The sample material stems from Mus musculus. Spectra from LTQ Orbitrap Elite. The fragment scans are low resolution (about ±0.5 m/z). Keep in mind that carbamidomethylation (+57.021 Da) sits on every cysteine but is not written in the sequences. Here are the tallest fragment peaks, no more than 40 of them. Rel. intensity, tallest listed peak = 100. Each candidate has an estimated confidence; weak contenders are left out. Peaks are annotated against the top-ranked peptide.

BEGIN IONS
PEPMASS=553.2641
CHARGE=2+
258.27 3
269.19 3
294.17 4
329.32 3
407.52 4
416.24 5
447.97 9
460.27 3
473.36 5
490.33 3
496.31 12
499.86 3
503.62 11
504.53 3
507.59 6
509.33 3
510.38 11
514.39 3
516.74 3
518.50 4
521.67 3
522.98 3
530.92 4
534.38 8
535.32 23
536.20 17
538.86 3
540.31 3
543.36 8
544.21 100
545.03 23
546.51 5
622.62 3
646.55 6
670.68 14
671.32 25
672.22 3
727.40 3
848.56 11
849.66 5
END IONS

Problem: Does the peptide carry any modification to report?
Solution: No modification to report.

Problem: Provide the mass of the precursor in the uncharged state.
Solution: The neutral mass is 1104.514 Da, from (m/z − 1.00728) × 2.

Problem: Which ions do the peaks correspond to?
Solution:
b(2): 258.27
y(4): 416.24
b(4): 460.27
y(9)²⁺: 473.36
b(5)-H2O: 543.36
parent-H2O²⁺: 544.21
y(6): 646.55
y(8): 848.56
y(8) isotope: 849.66

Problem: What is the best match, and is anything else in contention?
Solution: CPSDTEGLVK, probability 99%

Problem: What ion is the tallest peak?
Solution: It is parent-H2O²⁺ at m/z 544.21: the whole peptide after loss of water.

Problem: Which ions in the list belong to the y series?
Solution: y4, y6, y8 and y9.